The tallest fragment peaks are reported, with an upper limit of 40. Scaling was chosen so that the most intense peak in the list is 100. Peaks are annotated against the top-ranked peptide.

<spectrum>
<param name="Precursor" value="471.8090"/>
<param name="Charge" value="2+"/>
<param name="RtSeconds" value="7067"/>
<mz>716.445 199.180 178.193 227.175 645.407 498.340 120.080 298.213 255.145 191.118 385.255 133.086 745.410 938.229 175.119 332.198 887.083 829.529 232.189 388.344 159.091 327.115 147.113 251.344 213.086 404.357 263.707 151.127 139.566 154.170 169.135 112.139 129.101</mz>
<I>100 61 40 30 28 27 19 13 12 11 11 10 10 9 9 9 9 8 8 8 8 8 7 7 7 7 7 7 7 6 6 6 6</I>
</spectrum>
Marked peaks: 175.119 y1+ +R | 385.255 y3+ +LP | 498.340 y4+ +L | 645.407 y5+ +F | 716.445 y6+ +A | 829.529 y7+ +L | 227.175 b2+ +LL | 298.213 b3+ +A | 255.145 y2-NH3+ | 199.180 a2+ | 332.198 internal LAF | 120.080 F immonium
First choice: LLAFLLPR
ID confidence: 99%
Formula: C47H79N11O9
Theoretical neutral mass: 941.6062 Da
Precursor error: -2.9 ppm
Intensity explained: 63%
Bonds covered: 6 of 7
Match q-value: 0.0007
Protein: Maestro heat-like repeat-containing protein family member 1 (MROH1, Q8NDA8)
Location: 350-357
Taxon: Homo sapiens
Neutral mass: 941.603 Da

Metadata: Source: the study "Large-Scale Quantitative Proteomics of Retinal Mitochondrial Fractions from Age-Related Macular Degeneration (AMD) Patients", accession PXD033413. Origin (species): Homo sapiens. Digestion protease: trypsin. Recorded on Orbitrap Fusion Lumos.